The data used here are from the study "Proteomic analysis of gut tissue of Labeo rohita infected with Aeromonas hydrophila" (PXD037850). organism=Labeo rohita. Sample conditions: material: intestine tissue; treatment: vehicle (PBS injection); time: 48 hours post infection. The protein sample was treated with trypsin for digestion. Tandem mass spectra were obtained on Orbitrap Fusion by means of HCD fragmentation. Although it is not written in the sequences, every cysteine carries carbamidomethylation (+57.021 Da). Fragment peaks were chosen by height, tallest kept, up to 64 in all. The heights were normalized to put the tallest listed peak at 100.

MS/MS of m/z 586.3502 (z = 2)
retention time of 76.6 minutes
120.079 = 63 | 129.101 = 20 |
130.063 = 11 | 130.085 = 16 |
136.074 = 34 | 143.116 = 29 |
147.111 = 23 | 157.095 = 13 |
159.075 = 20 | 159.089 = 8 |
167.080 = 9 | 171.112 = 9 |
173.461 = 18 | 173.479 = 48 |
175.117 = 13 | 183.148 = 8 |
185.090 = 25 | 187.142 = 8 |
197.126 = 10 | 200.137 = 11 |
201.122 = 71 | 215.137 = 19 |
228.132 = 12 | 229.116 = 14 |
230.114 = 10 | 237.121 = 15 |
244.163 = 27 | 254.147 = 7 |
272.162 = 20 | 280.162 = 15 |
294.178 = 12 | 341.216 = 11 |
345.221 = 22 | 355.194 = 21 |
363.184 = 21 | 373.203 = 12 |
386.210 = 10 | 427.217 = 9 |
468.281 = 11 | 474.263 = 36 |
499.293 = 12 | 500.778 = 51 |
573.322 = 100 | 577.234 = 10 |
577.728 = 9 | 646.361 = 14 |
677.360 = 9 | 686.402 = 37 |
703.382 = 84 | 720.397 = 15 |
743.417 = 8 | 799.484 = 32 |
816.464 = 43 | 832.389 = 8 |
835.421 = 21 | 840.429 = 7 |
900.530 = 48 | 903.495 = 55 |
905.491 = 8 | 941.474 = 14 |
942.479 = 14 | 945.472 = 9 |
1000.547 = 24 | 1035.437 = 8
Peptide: TGLTLLPLTDK (99%)
PTMs: none
Elemental formula: C53H94N12O17
Theoretical neutral mass: 1170.6860 Da
Precursor error: -0.1 ppm
Matched intensity: 29%
Backbone bonds with an ion: 7 of 10
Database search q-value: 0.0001
Precursor neutral mass: 1170.686 Da
Residues whose order the peaks leave open: T1-G2, P7-L8, T9-D10
Labelled peaks: 573.32 [y5]; 900.53 [y8]; 686.40 [y6]; 799.48 [y7]; 244.16 [a3]; 147.11 [y1]; 355.19 [b4-H2O]; 363.18 [y3]; 159.08 [b2]; 129.10 [y1-H2O]; 130.09 [y1-NH3]; 373.20 [b4]; 468.28 [b5-H2O]; 427.22 [int PLTD]; 254.15 [b3-H2O]
Further peaks fit a co-eluting peptide: GLPSLGFINPR [z=2] - 171.11 [b2]; 175.12 [y1]; 386.21 [y3]; 499.29 [y4]; 646.36 [y5]; 703.38 [y6]; 816.46 [y7]; 903.50 [y8]; 1000.55 [y9]